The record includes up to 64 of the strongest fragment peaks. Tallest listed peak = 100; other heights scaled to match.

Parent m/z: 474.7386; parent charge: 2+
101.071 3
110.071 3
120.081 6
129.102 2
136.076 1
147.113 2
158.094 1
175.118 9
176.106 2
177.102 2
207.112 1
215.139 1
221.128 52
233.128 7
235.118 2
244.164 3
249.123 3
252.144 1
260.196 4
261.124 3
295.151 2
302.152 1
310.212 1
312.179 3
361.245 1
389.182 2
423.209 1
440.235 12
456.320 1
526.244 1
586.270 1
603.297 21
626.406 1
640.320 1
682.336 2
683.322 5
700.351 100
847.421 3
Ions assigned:
  101.07 imm(Q)
  110.07 imm(H)
  120.08 imm(F)
  136.08 imm(Y)
  158.09 y1-NH3
  175.12 y1
  221.13 a2
  233.13 internal-PY-CO
  249.12 b2
  261.12 internal-PY
  295.15 y2-NH3
  302.15 y4^2+
  312.18 y2
  389.18 internal-PYQ
  423.21 y3-NH3
  440.24 y3
  586.27 y4-NH3
  603.30 y4
  683.32 y5-NH3
  700.35 y5
  847.42 y6
Best hit: TFPYQHR
Probability correct: 0.99
Monoisotopic mass: 947.4613 Da | Error: +1.4 ppm | Intensity explained: 89% | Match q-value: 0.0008 | Neutral mass: 947.463 Da | Order not fixed by the main ion series: none

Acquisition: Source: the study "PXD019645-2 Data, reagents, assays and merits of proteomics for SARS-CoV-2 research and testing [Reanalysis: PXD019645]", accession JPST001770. The digesting enzyme was trypsin. Run on Orbitrap Fusion Lumos.